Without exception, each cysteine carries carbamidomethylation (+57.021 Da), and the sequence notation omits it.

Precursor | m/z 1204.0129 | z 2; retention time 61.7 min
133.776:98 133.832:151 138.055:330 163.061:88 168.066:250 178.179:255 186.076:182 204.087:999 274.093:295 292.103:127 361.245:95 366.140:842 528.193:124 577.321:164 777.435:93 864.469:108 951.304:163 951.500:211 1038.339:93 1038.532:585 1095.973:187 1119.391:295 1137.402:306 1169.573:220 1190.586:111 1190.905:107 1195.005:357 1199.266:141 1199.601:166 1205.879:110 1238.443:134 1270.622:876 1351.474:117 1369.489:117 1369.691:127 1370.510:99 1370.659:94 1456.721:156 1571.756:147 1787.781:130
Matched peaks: 361.245 = y3 +TLK | 577.321 = y5 +SE | 777.435 = y7 +SL | 864.469 = y8 +S | 951.500 = y9 +S | 1038.532 = y10 +S | 1169.573 = y11 +M | 1270.622 = y12 +T | 1369.691 = y13 +V | 1456.721 = y14 +S | 1571.756 = y15 +D | 1095.973 = y20++ | 951.304 = b8 | 1038.339 = b9 +S | 1137.402 = b10 +V | 1238.443 = b11 +T | 1369.489 = b12 +M | 1119.391 = b10-H2O | 1351.474 = b12-H2O | 1195.005 = precursor-H2O++
Assignment: SESQCDEDSVTMSSSSLSETLK, firm
Modifications: only the fixed ones
Molecular formula: C93H155N25O45S2
Mass error: +2.6 ppm
Explained intensity: 49%
Bond coverage: 12 of 21
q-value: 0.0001
From protein: Hamartin (Tsc1, Q9EP53)
Location: 1094-1115
Organism: Mus musculus
Neutral mass: 2406.011 Da
Order not shown by the fragments: S1-E2, S3-E7, S16-L17, S18-E19, T20-K22

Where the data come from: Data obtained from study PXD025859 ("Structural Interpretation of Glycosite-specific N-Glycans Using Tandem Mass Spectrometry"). Sample conditions: organism: Mus musculus; material: brain; treatment: hexosaminidase. The proteins were cleaved with trypsin. The fragmentation method was HCD, and the measurements were made on Orbitrap Fusion Lumos.